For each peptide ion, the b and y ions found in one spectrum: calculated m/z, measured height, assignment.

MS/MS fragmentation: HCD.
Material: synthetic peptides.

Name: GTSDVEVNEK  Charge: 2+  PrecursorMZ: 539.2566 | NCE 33
147.113: 14 [y1], 159.076: 39 [b2], 276.155: 14 [y2], 359.193: 6 [y6++], 361.135: 10 [b4], 390.198: 56 [y3]
460.204: 4 [b5], 489.267: 57 [y4], 618.309: 100 [y5], 717.378: 66 [y6], 832.405: 45 [y7], 919.437: 77 [y8]

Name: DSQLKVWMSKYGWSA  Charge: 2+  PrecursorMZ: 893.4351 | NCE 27
177.087: 10 [y2], 331.125: 62 [b3], 363.166: 9 [y3], 444.209: 63 [b4], 572.304: 21 [b5], 583.251: 19 [y5]
671.372: 100 [b6], 671.834: 22 [y11++], 712.356: 13 [b12++], 728.376: 22 [y12++], 798.378: 53 [y7], 805.395: 46 [b13++]
835.922: 47 [y14++], 857.452: 50 [b7], 929.419: 44 [y8], 988.492: 31 [b8], 1075.524: 16 [b9], 1115.498: 78 [y9]
1214.566: 47 [y10], 1342.661: 21 [y11]

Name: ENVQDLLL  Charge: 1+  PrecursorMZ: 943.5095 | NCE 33
244.093: 100 [b2], 245.186: 6 [y2], 343.161: 82 [b3], 471.220: 6 [b4], 586.247: 34 [b5], 699.331: 19 [b6]
812.415: 7 [b7]

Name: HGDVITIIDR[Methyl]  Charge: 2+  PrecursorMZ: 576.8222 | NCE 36
189.135: 76 [y1], 195.088: 52 [b2], 304.162: 4 [y2], 310.115: 43 [b3], 312.161: 3 [b6++], 409.183: 25 [b4]
417.246: 7 [y3], 522.267: 11 [b5], 530.330: 8 [y4], 623.315: 3 [b6], 631.377: 35 [y5], 736.399: 3 [b7]
744.461: 41 [y6], 843.530: 27 [y7], 958.557: 41 [y8], 1015.578: 100 [y9]

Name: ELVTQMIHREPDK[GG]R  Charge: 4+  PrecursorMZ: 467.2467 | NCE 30
175.119: 11 [y1], 243.134: 11 [b2], 315.172: 6 [y4++], 417.257: 18 [y2], 432.559: 5 [y9+++], 457.744: 15 [y6++]
475.246: 11 [y10+++], 508.928: 51 [y11+++], 526.273: 42 [y7++], 541.951: 14 [y12+++], 582.815: 42 [y8++], 629.337: 11 [y4]
648.336: 100 [y9++], 712.365: 41 [y10++], 762.889: 30 [y11++]

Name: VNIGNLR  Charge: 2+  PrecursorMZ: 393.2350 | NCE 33
175.119: 44 [y1], 214.119: 39 [b2], 288.203: 8 [y2], 402.246: 10 [y3], 459.267: 100 [y4], 572.352: 79 [y5]
686.394: 62 [y6]

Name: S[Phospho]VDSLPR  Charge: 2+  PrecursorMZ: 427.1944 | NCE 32
175.119: 8 [y1], 272.172: 29 [y2], 385.256: 12 [y3], 472.288: 67 [y4], 587.315: 100 [y5], 686.383: 8 [y6]

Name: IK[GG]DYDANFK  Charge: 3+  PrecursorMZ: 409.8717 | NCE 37
147.113: 71 [y1], 294.181: 100 [y2], 356.229: 5 [b2], 408.224: 45 [y3], 471.256: 21 [b3], 479.261: 66 [y4]
594.288: 46 [y5], 757.352: 14 [y6], 872.378: 17 [y7]

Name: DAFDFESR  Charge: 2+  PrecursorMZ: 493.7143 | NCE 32
175.119: 7 [y1], 187.071: 30 [b2], 262.151: 32 [y2], 269.635: 1 [y4++], 334.140: 4 [b3], 391.194: 16 [y3]
400.682: 4 [y6++], 449.167: 1 [b4], 538.262: 81 [y4], 653.289: 100 [y5], 800.357: 70 [y6]

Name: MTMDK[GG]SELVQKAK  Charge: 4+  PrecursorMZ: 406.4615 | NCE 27
147.113: 42 [y1], 218.150: 24 [y2], 233.095: 54 [b2], 287.190: 15 [y5++], 343.732: 25 [y6++], 346.245: 32 [y3]
451.769: 46 [y8++], 464.250: 19 [y11+++], 474.303: 100 [y4], 497.933: 17 [y12+++], 572.838: 33 [y9++], 573.372: 88 [y5]
630.351: 83 [y10++], 686.456: 35 [y6], 695.872: 21 [y11++], 815.499: 13 [y7], 902.531: 28 [y8]

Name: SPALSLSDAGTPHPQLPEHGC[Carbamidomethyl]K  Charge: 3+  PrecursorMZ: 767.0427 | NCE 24
185.092: 10 [b2], 256.129: 29 [b3], 369.213: 14 [b4], 456.245: 8 [b5], 533.261: 5 [y9++], 569.329: 8 [b6]
650.317: 4 [y11++], 656.361: 4 [b7], 727.319: 4 [y6], 729.351: 11 [y13++], 764.870: 15 [y14++], 822.383: 19 [y15++]
842.425: 3 [b9], 865.899: 73 [y16++], 922.441: 34 [y17++], 965.957: 100 [y18++], 1022.499: 19 [y19++], 1058.018: 13 [y20++]
1065.515: 7 [y9], 1299.626: 3 [y11]

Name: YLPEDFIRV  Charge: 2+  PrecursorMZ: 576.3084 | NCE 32
274.187: 3 [y2], 277.155: 8 [b2], 387.271: 3 [y3], 438.235: 91 [y7++], 494.777: 2 [y8++], 534.340: 13 [y4]
649.367: 34 [y5], 778.409: 35 [y6], 875.462: 100 [y7], 988.546: 1 [y8]

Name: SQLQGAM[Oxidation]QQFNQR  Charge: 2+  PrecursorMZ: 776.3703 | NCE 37
175.119: 11 [y1], 216.098: 100 [b2], 303.178: 9 [y2], 329.182: 17 [b3], 417.220: 16 [y3], 457.241: 1 [b4]
564.289: 21 [y4], 692.347: 15 [y5], 820.406: 18 [y6], 967.441: 7 [y7], 1038.479: 3 [y8], 1095.500: 18 [y9]
1223.559: 5 [y10], 1336.643: 3 [y11]